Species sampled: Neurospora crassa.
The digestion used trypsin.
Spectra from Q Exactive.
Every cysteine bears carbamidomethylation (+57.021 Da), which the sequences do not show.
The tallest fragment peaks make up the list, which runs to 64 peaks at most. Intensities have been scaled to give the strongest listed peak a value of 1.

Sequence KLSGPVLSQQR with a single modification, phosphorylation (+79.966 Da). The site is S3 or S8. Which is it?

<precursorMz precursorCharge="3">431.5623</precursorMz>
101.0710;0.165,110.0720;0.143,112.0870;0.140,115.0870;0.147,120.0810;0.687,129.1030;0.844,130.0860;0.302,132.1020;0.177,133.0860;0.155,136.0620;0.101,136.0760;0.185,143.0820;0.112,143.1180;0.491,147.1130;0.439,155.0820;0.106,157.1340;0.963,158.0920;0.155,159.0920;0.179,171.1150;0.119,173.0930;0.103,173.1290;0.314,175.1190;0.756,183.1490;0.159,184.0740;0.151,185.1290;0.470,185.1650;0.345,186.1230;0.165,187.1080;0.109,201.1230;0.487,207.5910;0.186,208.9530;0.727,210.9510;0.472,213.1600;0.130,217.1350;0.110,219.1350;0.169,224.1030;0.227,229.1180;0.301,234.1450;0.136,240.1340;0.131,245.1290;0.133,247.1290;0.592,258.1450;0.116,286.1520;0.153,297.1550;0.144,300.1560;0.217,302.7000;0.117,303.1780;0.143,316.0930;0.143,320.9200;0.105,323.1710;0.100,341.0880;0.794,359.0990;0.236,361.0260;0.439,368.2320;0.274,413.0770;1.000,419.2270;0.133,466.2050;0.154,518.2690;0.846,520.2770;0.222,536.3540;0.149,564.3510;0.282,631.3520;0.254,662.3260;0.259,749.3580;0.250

S3 fits y4 at 518.2690, y5 at 631.3520 and b6 at 662.3260; the alternative, S8, fails to. Site assignment: S3 (KLS[Phospho]GPVLSQQR).

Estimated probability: 0.99
Peaks accounted for: 175.1190 (y1), 303.1780 (y2), 518.2690 (y4), 631.3520 (y5), 466.2050 (b4), 662.3260 (b6), 158.0920 (y1-17), 286.1520 (y2-17), 368.2320 (b4-98), 564.3510 (b6-98), 101.0710 (imm. Q), 112.0870 (imm. R-17)